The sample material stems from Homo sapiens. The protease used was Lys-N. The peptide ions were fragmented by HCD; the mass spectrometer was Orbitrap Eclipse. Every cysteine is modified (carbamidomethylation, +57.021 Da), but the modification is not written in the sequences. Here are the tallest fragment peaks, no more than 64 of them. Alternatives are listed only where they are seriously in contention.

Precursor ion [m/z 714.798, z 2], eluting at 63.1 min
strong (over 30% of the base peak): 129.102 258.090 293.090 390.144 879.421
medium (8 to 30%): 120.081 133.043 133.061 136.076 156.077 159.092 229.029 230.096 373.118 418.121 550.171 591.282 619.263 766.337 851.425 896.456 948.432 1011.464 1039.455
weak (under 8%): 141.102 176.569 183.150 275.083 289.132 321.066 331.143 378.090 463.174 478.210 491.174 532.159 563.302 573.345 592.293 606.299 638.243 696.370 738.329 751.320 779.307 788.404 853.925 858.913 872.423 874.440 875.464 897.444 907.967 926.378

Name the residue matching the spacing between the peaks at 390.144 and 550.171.
The residue mass of cysteine (C) with carbamidomethylation is 160.031, which matches the gap of 160.027.

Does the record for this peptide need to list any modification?
No, none.

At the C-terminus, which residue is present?
Asparagine, symbol N.

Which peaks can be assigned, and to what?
{"133.061": "y1 +N", "293.090": "y2 +C", "390.144": "y3 +P", "550.171": "y4 +C", "289.132": "b2 +KC", "619.263": "b5 +CGL", "766.337": "b6 +F", "879.421": "b7 +I", "1039.455": "b8 +C", "275.083": "y2-H2O", "373.118": "y3-NH3", "851.425": "a7", "230.096": "int. CP-CO", "258.090": "int. CP", "321.066": "int. CC", "331.143": "int. CGL", "378.090": "int. CCG", "418.121": "int. CPC", "478.210": "int. CGLF", "491.174": "int. CCGL", "120.081": "imm F", "133.043": "imm C(cam)"}

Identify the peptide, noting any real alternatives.
- KCCGLFICPCN - 99%

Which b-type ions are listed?
b2, b5, b6, b7 and b8.